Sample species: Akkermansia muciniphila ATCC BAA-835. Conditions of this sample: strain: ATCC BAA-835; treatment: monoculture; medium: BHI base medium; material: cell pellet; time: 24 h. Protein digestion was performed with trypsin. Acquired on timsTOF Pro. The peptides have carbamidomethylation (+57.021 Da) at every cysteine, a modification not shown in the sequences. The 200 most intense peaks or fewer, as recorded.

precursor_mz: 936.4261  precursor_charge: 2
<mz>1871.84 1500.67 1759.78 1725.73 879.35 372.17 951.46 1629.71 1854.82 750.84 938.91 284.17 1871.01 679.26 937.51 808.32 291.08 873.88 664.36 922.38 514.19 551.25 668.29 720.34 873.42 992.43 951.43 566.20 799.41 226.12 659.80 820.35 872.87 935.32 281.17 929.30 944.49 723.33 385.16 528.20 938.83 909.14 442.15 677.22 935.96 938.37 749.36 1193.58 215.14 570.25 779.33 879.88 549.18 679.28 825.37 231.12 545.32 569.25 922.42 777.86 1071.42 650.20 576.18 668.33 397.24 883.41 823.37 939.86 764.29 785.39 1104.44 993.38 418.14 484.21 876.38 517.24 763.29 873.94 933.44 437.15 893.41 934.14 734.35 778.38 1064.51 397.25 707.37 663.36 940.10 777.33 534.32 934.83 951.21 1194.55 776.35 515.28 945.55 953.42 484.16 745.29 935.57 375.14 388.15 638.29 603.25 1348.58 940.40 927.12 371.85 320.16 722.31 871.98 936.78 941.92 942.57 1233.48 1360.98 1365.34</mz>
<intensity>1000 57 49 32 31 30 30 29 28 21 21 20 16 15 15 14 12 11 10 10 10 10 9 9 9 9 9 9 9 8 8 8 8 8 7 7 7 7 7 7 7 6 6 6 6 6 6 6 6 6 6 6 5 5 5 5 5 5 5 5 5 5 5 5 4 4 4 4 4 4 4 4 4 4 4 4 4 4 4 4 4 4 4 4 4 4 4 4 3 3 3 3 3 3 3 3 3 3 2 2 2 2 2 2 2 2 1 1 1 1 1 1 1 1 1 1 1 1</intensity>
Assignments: [(284.17, "y2 +HK"), (397.25, "y3 +I"), (534.32, "y4 +H"), (663.36, "y5 +E"), (823.37, "y6 +C"), (951.46, "y8 +AG"), (1193.58, "y10 +EL"), (1500.67, "y12 +FC"), (750.84, "y12^2+"), (1629.71, "y13 +E"), (879.88, "y14^2+ +E"), (372.17, "b3 +IEE"), (679.28, "b5 +FC"), (808.32, "b6 +E"), (992.43, "b8 +LA"), (1725.73, "b14"), (933.44, "y8-H2O"), (668.29, "y11-H2O^2+"), (215.14, "a2"), (1871.84, "parent")]
Peptide candidates:
1. IEEFCELAGCEHIHK [highly likely]
Calculated mass: 1870.8342 Da
Precursor error: +1.8 ppm
Residues the ladder does not order: F4-C5